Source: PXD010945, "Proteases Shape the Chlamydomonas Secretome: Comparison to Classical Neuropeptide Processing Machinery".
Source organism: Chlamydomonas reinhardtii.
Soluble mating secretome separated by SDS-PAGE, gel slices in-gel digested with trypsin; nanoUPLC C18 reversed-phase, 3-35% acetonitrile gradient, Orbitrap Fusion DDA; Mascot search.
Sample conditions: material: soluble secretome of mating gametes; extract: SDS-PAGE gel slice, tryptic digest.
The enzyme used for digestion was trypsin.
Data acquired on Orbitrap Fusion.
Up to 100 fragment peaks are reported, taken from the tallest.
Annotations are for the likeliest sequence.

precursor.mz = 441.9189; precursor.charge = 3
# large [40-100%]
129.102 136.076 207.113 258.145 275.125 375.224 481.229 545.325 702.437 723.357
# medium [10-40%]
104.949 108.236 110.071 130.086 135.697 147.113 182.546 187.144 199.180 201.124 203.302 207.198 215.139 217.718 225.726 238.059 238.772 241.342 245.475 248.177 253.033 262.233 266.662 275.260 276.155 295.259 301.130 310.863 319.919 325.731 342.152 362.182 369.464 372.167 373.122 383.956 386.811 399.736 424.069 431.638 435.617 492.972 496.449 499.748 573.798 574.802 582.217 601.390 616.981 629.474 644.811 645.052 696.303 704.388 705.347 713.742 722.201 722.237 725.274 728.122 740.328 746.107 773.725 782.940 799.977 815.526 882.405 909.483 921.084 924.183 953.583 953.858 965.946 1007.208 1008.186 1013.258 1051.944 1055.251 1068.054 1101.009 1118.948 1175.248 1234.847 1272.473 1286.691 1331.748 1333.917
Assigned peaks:
mz,ion
110.071,H immonium
129.102,y1-H2O
130.086,y1-NH3
136.076,Y immonium
147.113,y1
207.113,a2
258.145,y2-H2O
276.155,y2
362.182,b6^2+
372.167,b3
375.224,y3
545.325,y9^2+
601.390,y5
702.437,y6
705.347,b6-H2O
723.357,b6
815.526,y7
Call: AYHHITLLVEK
Confidence: 0.99
PTMs: none
Formula: C62H98N16O16
Precursor error: +0.2 ppm
Bond coverage: 8 of 10
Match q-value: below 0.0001
Organism: Chlamydomonas reinhardtii
Measured neutral mass: 1322.735 Da